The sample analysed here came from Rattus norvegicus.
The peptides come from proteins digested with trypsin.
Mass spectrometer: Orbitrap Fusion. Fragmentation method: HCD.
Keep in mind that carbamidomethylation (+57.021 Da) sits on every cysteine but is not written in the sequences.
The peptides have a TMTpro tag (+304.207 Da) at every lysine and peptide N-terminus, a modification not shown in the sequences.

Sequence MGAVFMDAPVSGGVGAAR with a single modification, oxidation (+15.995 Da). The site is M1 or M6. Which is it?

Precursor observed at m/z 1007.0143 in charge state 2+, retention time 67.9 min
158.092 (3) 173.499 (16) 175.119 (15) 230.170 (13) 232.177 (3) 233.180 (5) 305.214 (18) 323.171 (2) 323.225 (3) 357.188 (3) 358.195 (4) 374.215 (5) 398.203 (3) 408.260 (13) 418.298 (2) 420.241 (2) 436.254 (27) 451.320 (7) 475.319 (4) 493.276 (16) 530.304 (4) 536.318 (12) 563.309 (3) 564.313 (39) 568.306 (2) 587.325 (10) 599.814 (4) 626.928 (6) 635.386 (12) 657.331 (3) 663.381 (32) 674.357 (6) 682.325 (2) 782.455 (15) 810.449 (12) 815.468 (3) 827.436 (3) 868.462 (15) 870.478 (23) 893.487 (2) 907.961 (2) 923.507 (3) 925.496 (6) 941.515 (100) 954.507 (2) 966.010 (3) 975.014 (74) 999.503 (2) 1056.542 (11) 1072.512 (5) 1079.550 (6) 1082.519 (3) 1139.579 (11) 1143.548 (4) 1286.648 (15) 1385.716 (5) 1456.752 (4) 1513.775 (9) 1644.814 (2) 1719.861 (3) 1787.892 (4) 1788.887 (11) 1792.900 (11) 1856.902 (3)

The site is M6, and the peptide is written MGAVFM(+15.99)DAPVSGGVGAAR. For b1+ at 436.254, b3+ at 564.313 and b4+ at 663.381, M6 gives a match and placement on M1 gives none.

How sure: firm, 99%
Annotation: y1-NH3+ at 158.092 | y1+ at 175.119 | whole tag at 305.214 | y4-NH3+ at 357.188 | y4+ at 374.215 | int. PVSGG at 398.203 | a1+ at 408.260 | b1+ at 436.254 | b2+ at 493.276 | y6+ at 530.304 | a3+ at 536.318 | b3+ at 564.313 | y7+ at 587.325 | a4+ at 635.386 | y8-NH3+ at 657.331 | b4+ at 663.381 | y8+ at 674.357 | a5+ at 782.455 | b5+ at 810.449 | y10+ at 870.478 | b6-CH4SO+ at 893.487 | y11-H2O+ at 923.507 | y11+ at 941.515 | p-CH4SO++ at 975.014 | y12+ at 1056.542 | b7+ at 1072.512 | b8-CH4SO+ at 1079.550 | y13-CH4SO+ at 1139.579 | b8+ at 1143.548 | y14-CH4SO+ at 1286.648 | y15-CH4SO+ at 1385.716 | y16-CH4SO+ at 1456.752 | y17-CH4SO+ at 1513.775